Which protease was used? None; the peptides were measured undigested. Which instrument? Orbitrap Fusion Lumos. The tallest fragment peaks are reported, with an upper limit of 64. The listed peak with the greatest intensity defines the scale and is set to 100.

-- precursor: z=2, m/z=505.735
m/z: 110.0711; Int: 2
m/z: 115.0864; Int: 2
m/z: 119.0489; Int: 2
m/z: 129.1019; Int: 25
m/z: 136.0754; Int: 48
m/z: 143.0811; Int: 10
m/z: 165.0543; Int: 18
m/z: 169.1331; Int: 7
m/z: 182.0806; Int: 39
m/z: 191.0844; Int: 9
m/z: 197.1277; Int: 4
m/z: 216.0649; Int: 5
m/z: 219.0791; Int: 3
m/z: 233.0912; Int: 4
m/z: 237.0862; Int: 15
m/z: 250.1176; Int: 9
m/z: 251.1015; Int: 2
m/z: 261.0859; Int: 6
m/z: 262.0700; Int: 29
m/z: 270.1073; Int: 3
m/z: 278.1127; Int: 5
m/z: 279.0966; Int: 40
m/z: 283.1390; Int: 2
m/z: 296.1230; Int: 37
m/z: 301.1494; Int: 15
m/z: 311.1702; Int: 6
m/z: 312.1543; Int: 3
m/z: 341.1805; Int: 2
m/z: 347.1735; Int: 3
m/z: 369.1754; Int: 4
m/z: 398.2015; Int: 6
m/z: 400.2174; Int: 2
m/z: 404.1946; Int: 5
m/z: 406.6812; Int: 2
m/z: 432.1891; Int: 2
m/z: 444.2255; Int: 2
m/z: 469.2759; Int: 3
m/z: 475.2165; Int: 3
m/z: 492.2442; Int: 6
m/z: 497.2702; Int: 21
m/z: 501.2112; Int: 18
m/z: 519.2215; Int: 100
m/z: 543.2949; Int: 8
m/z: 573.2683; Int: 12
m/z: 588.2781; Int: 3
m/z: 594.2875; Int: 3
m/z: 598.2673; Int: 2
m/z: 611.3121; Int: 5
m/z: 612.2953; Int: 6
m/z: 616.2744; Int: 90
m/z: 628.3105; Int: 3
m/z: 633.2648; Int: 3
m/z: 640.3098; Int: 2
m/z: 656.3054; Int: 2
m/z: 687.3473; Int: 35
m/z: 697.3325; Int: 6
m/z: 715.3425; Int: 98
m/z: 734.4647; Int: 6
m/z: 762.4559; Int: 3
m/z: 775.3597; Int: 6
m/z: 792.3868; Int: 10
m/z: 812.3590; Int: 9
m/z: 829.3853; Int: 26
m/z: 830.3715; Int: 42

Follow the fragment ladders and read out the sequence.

Precursor record: m/z 505.735 | charge 2+ | neutral mass 1009.455 Da.

y series, C-terminal residue first, counted from water plus a proton (19.018):
y1 182.0806: +163.0628 = Y
y2 296.1230: +114.0424 = N
y4 492.2442: +196.1212 = a mass that would fit P + V
y? 792.3868: +300.1426 = an unassigned stretch
Beyond the last y ion, up to the whole peptide (MH+): 218.08 = a mass that would fit A + M(+15.99), or M + S

Take a proton (1.007) as the start and read the b series from the N-terminus:
b2 219.0791: +218.0718 = a mass that would fit A + M(+15.99), or M + S
b3 347.1735: +128.0944 = K
b4 404.1946: +57.0211 = G
b5 519.2215: +115.0269 = D
b6 616.2744: +97.0529 = P
b7 715.3425: +99.0681 = V
b8 829.3853: +114.0428 = N
From the last b ion to the whole peptide (MH+ - H2O): 163.07 = Y

The steps fix [218.0718]KGDPVNY, where a mass stands for residues that they leave open.

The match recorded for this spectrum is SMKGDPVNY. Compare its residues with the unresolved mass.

218.0718 = SM (calculated 218.073)
The whole peptide comes to 1009.454 Da, against 1009.455 measured.

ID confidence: 99%
Peak labels: 519.22 -> b5; 715.34 -> b7; 616.27 -> b6; 136.08 -> Imm-Y; 279.10 -> y2-NH3; 182.08 -> y1; 296.12 -> y2; 687.35 -> a7; 829.39 -> b8; 501.21 -> b5-H2O; 301.15 -> int(KGD); 792.39 -> y7; 812.36 -> b8-NH3; 191.08 -> a2; 169.13 -> int(PV-CO); 311.17 -> int(PVN); 775.36 -> y7-NH3; 398.20 -> int(KGDP); 697.33 -> b7-H2O; 492.24 -> y4; 278.11 -> y2-H2O; 404.19 -> b4; 197.13 -> int(PV); 369.18 -> int(GDPV); 475.22 -> y4-NH3; 219.08 -> b2; 312.15 -> int(DPV); 270.11 -> int(GDP); 588.28 -> a6; 347.17 -> b3; 432.19 -> int(MKGD); 598.27 -> b6-H2O; 406.68 -> b8-NH3++